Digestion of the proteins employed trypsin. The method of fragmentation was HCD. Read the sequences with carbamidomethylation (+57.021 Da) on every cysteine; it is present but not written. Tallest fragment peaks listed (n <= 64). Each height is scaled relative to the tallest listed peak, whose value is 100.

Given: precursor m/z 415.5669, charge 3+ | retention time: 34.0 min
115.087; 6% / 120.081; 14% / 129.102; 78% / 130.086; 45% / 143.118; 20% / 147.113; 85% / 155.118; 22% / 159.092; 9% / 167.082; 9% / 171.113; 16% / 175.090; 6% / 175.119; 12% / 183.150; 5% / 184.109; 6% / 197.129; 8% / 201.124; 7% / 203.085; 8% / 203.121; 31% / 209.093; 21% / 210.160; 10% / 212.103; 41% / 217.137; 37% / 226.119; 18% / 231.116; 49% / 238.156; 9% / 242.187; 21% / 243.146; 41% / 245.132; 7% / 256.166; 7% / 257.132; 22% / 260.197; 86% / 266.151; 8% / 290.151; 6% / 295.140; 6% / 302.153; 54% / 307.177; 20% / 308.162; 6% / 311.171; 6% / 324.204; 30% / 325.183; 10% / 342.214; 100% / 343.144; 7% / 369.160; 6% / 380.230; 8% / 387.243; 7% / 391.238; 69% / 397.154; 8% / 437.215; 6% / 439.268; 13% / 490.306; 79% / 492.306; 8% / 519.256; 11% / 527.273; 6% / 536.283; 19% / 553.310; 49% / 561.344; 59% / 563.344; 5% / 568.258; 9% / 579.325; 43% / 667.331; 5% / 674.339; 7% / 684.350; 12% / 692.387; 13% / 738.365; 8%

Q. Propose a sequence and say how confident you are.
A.
- NKVPNMAVMIK	very high

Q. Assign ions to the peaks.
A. 129.10 y1-H2O, 130.09 y1-NH3, 143.12 int AV-CO, 147.11 y1, 171.11 int AV, 175.09 int MA-CO, 184.11 int PN-CO, 197.13 int VP, 203.09 int MA, 203.12 int VM-CO, 212.10 int PN, 217.14 int MI-CO, 226.12 b2-NH3, 231.12 int VM, 242.19 y2-H2O, 243.15 b2, 245.13 int MI, 260.20 y2, 302.15 int MAV, 311.17 int VPN, 324.20 b3-H2O, 325.18 b3-NH3, 342.21 b3, 343.14 int PNM, 391.24 y3, 439.27 b4, 490.31 y4, 536.28 b5-NH3, 553.31 b5, 561.34 y5, 684.35 b6, 692.39 y6, 738.37 b7-NH3

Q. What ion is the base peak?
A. At m/z 342.214: b3, corresponding to the first 3 residues (NKV), charge 1+.